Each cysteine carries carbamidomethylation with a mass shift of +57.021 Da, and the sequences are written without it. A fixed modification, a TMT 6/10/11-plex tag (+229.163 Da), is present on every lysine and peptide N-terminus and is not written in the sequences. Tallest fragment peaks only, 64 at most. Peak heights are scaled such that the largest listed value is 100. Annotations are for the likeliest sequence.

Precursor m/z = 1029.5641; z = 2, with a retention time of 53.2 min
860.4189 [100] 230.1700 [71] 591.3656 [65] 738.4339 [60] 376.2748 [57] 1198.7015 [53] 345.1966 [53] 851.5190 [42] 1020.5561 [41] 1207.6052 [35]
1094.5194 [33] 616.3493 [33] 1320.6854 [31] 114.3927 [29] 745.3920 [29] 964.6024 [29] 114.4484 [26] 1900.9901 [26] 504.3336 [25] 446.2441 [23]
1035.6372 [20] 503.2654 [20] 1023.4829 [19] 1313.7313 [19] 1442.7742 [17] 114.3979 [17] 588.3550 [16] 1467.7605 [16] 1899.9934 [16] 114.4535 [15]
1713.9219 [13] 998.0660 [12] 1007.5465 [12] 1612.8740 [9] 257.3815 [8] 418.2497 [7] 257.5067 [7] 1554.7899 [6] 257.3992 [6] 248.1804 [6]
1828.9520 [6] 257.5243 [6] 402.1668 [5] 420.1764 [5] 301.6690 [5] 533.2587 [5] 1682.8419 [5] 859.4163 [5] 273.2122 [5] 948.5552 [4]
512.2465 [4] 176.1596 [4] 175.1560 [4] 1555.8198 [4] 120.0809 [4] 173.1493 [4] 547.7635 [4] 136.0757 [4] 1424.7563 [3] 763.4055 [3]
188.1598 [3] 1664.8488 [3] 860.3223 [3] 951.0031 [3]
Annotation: 120.0809 = immonium F, 136.0757 = immonium Y, 230.1700 = cleaved tag, 345.1966 = b1, 376.2748 = y1, 418.2497 = a2, 446.2441 = b2, 503.2654 = b3, 504.3336 = y2, 588.3550 = a4, 591.3656 = y3, 616.3493 = b4, 738.4339 = y4, 745.3920 = b5, 851.5190 = y5, 860.4189 = b6, 964.6024 = y6, 1020.5561 = precursor-H2O++, 1023.4829 = b7, 1035.6372 = y7, 1094.5194 = b8, 1198.7015 = y8, 1207.6052 = b9, 1313.7313 = y9, 1320.6854 = b10, 1424.7563 = y10-H2O, 1442.7742 = y10, 1467.7605 = b11, 1554.7899 = b12, 1612.8740 = y12, 1664.8488 = b13-H2O, 1682.8419 = b13, 1713.9219 = y13
Top hit: DTGIEDYALLFSQK
Conf.: 0.99
Calculated mass: 2057.1087 Da
Error: +2.4 ppm
Explained intensity: 79%
Bond coverage: 13 of 13
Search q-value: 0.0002
Source protein: siroheme decarboxylase (DQK91_13935, A0A6P1ZFW8)
Location: 144-157
Taxon: Oceanidesulfovibrio marinus
Order taken from the database: none

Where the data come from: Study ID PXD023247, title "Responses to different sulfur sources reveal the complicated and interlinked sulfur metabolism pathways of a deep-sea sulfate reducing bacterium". The analysed material came from Oceanidesulfovibrio marinus. Sample details: run type: fraction series; strain: CS1; material: cells. Proteins were cut into peptides with trypsin. Fragment spectra were generated by HCD and measured on Q Exactive Plus.